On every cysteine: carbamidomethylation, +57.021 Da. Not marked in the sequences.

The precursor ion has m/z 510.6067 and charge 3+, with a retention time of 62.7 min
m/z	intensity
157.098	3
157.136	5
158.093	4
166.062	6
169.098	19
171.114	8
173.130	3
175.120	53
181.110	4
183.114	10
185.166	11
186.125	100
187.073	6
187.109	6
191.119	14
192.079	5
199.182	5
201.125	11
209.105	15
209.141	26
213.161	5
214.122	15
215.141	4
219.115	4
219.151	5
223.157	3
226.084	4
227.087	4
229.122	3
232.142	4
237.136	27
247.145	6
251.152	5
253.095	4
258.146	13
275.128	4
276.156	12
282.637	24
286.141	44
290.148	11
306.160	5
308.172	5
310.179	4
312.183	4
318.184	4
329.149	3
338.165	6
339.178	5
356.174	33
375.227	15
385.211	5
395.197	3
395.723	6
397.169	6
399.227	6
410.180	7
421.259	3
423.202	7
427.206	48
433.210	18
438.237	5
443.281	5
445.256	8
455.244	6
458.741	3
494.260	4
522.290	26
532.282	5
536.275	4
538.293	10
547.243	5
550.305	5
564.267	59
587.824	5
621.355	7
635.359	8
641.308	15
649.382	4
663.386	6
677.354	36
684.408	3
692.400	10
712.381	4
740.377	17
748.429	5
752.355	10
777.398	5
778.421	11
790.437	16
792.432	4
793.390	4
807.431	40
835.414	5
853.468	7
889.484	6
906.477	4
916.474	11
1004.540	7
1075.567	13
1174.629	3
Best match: FAHVADVLLHHDR - 99%
Molecular formula: C69H104N22O18
Calculated mass: 1528.7899 Da
Error: +5.5 ppm
Share of listed intensity explained: 44%
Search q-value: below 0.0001
Organism: Bombyx mori
Neutral mass: 1528.798 Da
Peaks accounted for: 175.12: y1, 290.15: y2, 427.21: y3, 564.27: y4, 282.64: y4²⁺, 677.35: y5, 339.18: y5²⁺, 790.44: y6, 395.72: y6²⁺, 445.26: y7²⁺, 1004.54: y8, 1075.57: y9, 538.29: y9²⁺, 1174.63: y10, 587.82: y10²⁺, 219.12: b2, 356.17: b3, 455.24: b4, 641.31: b6, 740.38: b7, 853.47: b8, 158.09: y1-NH3, 410.18: y3-NH3, 547.24: y4-NH3, 494.26: y8-NH3²⁺, 338.17: b3-H2O, 191.12: a2, 712.38: a7, 286.14: int VAD, 308.17: int AHV, 385.21: int VADV, 399.23: int ADVL, 423.20: int HVAD

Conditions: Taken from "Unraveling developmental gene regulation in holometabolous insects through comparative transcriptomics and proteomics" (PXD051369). In terms of species, the sample is from Bombyx mori. Sample conditions: material: whole animal; time: egg, freshly laid (white); stage: egg. The sample was digested using trypsin. Mass spectrometer Orbitrap Exploris 480, fragmentation HCD.